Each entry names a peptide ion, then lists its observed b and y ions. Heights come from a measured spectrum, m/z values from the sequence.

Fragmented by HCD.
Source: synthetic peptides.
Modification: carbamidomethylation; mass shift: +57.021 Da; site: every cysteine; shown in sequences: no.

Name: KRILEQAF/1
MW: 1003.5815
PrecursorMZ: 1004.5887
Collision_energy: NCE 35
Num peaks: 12
166.086 5 y(1)
237.123 2 y(2)
285.203 43 b(2)
365.182 4 y(3)
398.287 12 b(3)
511.371 17 b(4)
607.309 2 y(5)
640.414 100 b(5)
720.393 3 y(6)
768.473 26 b(6)
839.510 30 b(7)
876.494 17 y(7)

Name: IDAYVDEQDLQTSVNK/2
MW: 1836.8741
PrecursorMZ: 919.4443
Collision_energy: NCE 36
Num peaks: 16
147.113 7 y(1)
229.118 100 b(2)
261.156 34 y(2)
300.155 99 b(3)
360.224 10 y(3)
447.256 28 y(4)
463.219 10 b(4)
548.304 33 y(5)
676.362 18 y(6)
789.446 18 y(7)
904.473 16 y(8)
1032.532 9 y(9)
1049.442 3 b(9)
1161.575 10 y(10)
1276.602 24 y(11)
1375.670 10 y(12)

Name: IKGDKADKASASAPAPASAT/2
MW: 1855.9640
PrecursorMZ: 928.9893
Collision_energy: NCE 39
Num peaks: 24
120.066 13 y(1)
191.103 8 y(2)
242.186 18 b(2)
278.135 8 y(3)
299.208 6 b(3)
349.172 6 y(4)
414.235 14 b(4)
446.225 100 y(5)
517.262 10 y(6)
542.330 14 b(5)
613.367 15 b(6)
614.314 20 y(7)
622.336 11 b(13)(2+)
670.862 8 b(14)(2+)
706.381 7 b(15)(2+)
728.394 23 b(7)
856.489 10 b(8)
927.526 15 b(9)
1014.558 4 b(10)
1085.595 14 b(11)
1172.627 10 b(12)
1243.664 32 b(13)
1340.717 4 b(14)
1411.754 20 b(15)

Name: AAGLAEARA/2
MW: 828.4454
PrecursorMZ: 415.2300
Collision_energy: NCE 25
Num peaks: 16
143.081 57 b(2)
200.103 49 b(3)
246.156 3 y(2)
259.140 4 y(5)(2+)
313.187 22 b(4)
315.682 10 y(6)(2+)
317.193 24 y(3)
344.193 9 y(7)(2+)
370.706 2 b(8)(2+)
379.711 9 y(8)(2+)
384.224 5 b(5)
446.236 34 y(4)
517.273 100 y(5)
630.357 9 y(6)
687.378 64 y(7)
758.416 5 y(8)

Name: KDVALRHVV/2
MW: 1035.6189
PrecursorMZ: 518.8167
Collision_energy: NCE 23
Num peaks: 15
217.155 6 y(2)
244.129 12 b(2)
343.198 10 b(3)
354.214 5 y(3)
397.256 4 y(7)(2+)
410.743 7 b(7)(2+)
454.769 17 y(8)(2+)
460.277 100 b(8)(2+)
510.315 79 y(4)
527.319 6 b(5)
623.399 8 y(5)
694.436 19 y(6)
793.504 34 y(7)
820.479 7 b(7)
908.531 41 y(8)

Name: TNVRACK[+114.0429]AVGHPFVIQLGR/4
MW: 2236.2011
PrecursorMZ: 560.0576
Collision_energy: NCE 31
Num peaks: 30
175.119 12 y(1)
216.098 38 b(2)
232.140 8 y(2)
315.166 6 b(3)
345.224 22 y(3)
372.198 12 b(9)(3+)
465.282 68 y(8)(2+)
472.740 6 b(7)(2+)
473.283 49 y(4)
533.811 11 y(9)(2+)
542.305 19 b(5)
551.288 12 b(14)(3+)
562.322 8 y(10)(2+)
586.367 45 y(5)
611.856 23 y(11)(2+)
641.688 42 y(16)(3+)
647.375 43 y(12)(2+)
654.833 46 b(11)(2+)
669.363 13 b(17)(3+)
674.711 100 y(17)(3+)
685.436 53 y(6)
702.335 15 b(6)
703.359 18 b(12)(2+)
712.725 69 y(18)(3+)
768.444 7 y(13)(2+)
776.894 17 b(13)(2+)
826.428 28 b(14)(2+)
832.504 16 y(7)
882.970 8 b(15)(2+)
929.557 83 y(8)

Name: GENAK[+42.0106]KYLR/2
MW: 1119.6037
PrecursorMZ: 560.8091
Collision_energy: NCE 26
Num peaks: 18
175.119 22 y(1)
187.071 17 b(2)
288.203 14 y(2)
301.114 16 b(3)
372.151 13 b(4)
375.237 5 y(5)(2+)
410.756 15 y(6)(2+)
451.266 37 y(3)
467.777 100 y(7)(2+)
532.298 11 y(8)(2+)
542.257 15 b(5)
579.361 42 y(4)
670.352 2 b(6)
749.467 39 y(5)
820.504 25 y(6)
833.415 7 b(7)
934.547 25 y(7)
946.499 9 b(8)

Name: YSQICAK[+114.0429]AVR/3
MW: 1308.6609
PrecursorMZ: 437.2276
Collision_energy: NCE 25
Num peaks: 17
175.119 34 y(1)
251.103 32 b(2)
274.187 33 y(2)
294.185 17 y(4)(2+)
329.703 24 y(5)(2+)
345.224 93 y(3)
379.161 24 b(3)
409.719 82 y(6)(2+)
466.261 54 y(7)(2+)
492.245 13 b(4)
530.290 23 y(8)(2+)
573.806 100 y(9)(2+)
587.362 51 y(4)
658.399 70 y(5)
723.313 4 b(6)
818.430 97 y(6)
931.514 51 y(7)

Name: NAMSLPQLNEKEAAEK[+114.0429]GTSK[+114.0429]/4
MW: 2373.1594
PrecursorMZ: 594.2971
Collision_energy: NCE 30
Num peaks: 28
186.087 47 b(2)
261.156 17 y(1)
317.128 23 b(3)
348.188 18 y(2)
374.701 1 y(5)(2+)
404.160 6 b(4)
449.235 8 y(3)
506.257 15 y(4)
517.244 4 b(5)
619.982 90 y(15)(3+)
638.828 2 y(10)(2+)
657.676 10 y(16)(3+)
703.350 7 y(11)(2+)
705.344 7 b(19)(3+)
730.367 3 y(18)(3+)
742.355 5 b(7)
748.395 15 y(5)
760.371 12 y(12)(2+)
816.913 16 y(13)(2+)
855.439 3 b(8)
877.437 8 y(6)
880.942 7 y(14)(2+)
929.469 100 y(15)(2+)
948.474 7 y(7)
986.011 6 y(16)(2+)
1019.512 4 y(8)
1029.527 8 y(17)(2+)
1148.554 3 y(9)

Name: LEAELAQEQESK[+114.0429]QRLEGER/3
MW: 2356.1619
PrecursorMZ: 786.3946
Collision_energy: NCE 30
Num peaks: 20
175.119 4 y(1)
243.134 32 b(2)
314.171 18 b(3)
361.183 4 y(3)
443.214 11 b(4)
556.298 2 b(5)
565.307 2 y(8)(2+)
608.823 7 y(9)(2+)
627.335 2 b(6)
673.345 6 y(10)(2+)
737.374 18 y(11)(2+)
755.393 1 b(7)
801.895 27 y(12)(2+)
865.924 49 y(13)(2+)
884.436 4 b(8)
901.443 100 y(14)(2+)
957.985 58 y(15)(2+)
1022.506 32 y(16)(2+)
1058.025 83 y(17)(2+)
1122.546 15 y(18)(2+)

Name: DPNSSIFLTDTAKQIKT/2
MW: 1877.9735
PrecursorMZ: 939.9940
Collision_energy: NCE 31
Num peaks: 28
213.087 25 b(2)
248.160 64 y(2)
327.130 29 b(3)
361.245 14 y(3)
414.162 46 b(4)
489.303 20 y(4)
501.194 49 b(5)
614.278 36 b(6)
617.398 22 y(5)
688.435 14 y(6)
759.875 7 b(14)(2+)
761.346 36 b(7)
776.933 11 y(14)(2+)
789.483 30 y(7)
833.954 6 y(15)(2+)
874.430 26 b(8)
882.481 54 y(16)(2+)
975.478 8 b(9)
1005.557 64 y(9)
1118.642 41 y(10)
1262.590 7 b(12)
1265.710 100 y(11)
1378.794 22 y(12)
1390.685 7 b(13)
1465.826 21 y(13)
1518.743 9 b(14)
1552.858 13 y(14)
1631.828 9 b(15)

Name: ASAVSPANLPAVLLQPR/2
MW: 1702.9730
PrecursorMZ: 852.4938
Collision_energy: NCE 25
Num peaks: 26
230.114 12 b(3)
272.172 18 y(2)
329.182 15 b(4)
400.230 11 y(3)
416.214 21 b(5)
513.267 2 b(6)
513.314 6 y(4)
584.304 3 b(7)
626.398 16 y(5)
644.890 56 y(12)(2+)
688.406 39 y(13)(2+)
698.347 5 b(8)
725.467 3 y(6)
737.941 3 y(14)(2+)
773.459 2 y(15)(2+)
796.504 2 y(7)
811.431 25 b(9)
893.557 100 y(8)
1006.641 12 y(9)
1078.589 3 b(12)
1120.684 11 y(10)
1191.721 5 y(11)
1288.774 67 y(12)
1304.757 2 b(14)
1375.806 31 y(13)
1432.816 3 b(15)

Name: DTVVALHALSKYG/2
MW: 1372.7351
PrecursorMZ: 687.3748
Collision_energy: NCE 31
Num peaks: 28
217.082 68 b(2)
239.103 82 y(2)
316.150 100 b(3)
367.198 30 y(3)
388.208 14 y(7)(2+)
415.219 54 b(4)
444.751 7 y(8)(2+)
454.230 33 y(4)
480.269 25 y(9)(2+)
486.256 58 b(5)
529.803 46 y(10)(2+)
567.314 23 y(5)
568.327 7 b(11)(2+)
579.338 35 y(11)(2+)
599.340 18 b(6)
629.861 11 y(12)(2+)
638.351 37 y(6)
649.859 40 b(12)(2+)
736.399 26 b(7)
775.410 74 y(7)
807.436 49 b(8)
888.494 42 y(8)
920.520 56 b(9)
959.531 79 y(9)
1007.552 33 b(10)
1058.599 53 y(10)
1135.647 28 b(11)
1157.668 12 y(11)